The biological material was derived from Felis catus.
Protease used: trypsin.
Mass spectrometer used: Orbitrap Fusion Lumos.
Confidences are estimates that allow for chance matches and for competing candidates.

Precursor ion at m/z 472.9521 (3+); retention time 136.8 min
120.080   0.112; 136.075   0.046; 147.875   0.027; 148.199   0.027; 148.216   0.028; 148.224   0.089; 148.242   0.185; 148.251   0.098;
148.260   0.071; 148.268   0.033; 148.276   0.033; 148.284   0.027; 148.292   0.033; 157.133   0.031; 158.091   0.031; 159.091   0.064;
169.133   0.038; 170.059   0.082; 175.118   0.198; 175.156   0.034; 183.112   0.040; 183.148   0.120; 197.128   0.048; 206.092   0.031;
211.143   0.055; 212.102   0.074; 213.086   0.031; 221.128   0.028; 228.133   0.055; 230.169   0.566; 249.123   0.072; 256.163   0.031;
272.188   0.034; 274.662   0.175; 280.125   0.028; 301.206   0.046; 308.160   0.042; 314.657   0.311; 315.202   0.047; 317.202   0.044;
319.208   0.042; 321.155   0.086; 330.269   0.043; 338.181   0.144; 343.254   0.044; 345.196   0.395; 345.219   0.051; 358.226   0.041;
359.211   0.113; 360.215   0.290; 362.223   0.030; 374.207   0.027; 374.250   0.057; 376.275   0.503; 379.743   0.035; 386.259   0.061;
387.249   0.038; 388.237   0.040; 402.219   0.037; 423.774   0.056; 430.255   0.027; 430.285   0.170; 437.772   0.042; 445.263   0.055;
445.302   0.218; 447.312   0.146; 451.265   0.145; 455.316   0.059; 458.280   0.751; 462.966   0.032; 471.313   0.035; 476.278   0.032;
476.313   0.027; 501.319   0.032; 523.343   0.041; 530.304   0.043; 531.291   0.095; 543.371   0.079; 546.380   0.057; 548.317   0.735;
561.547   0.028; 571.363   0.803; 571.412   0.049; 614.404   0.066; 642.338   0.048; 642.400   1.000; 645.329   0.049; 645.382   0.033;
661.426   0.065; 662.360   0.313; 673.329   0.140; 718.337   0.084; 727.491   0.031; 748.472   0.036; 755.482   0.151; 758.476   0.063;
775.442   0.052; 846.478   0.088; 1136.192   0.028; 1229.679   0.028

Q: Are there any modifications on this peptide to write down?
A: Yes, it is modified: a TMT 6/10/11-plex tag on the N-terminus.

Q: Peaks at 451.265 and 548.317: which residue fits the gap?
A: The residue mass of proline (P) is 97.053, which matches the gap of 97.052.

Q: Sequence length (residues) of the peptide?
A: It contains 10 residues.

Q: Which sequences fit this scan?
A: (tmt)-DIIALNPLYR
ID confidence: 0.99

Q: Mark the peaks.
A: 136.075 -> imm. Y, 158.091 -> y1-NH3+, 175.118 -> y1+, 183.148 -> internal PL-CO, 211.143 -> internal PL, 212.102 -> internal NP, 228.133 -> internal LN, 230.169 -> tag ion, 274.662 -> y4++, 317.202 -> a1+, 321.155 -> y2-NH3+, 338.181 -> y2+, 345.196 -> b1+, 374.207 -> internal PLY, 430.285 -> a2+, 451.265 -> y3+, 458.280 -> b2+, 530.304 -> y4-H2O+, 531.291 -> y4-NH3+, 543.371 -> a3+, 548.317 -> y4+, 571.363 -> b3+, 614.404 -> a4+, 642.400 -> b4+, 645.329 -> y5-NH3+, 662.360 -> y5+, 727.491 -> a5+, 755.482 -> b5+, 775.442 -> y6+, 846.478 -> y7+

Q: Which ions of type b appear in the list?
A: b1, b2, b3, b4 and b5.

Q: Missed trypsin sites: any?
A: None were missed.

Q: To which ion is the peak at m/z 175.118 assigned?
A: mz=175.118; ion=y1+; description=the last residue (R), charge 1+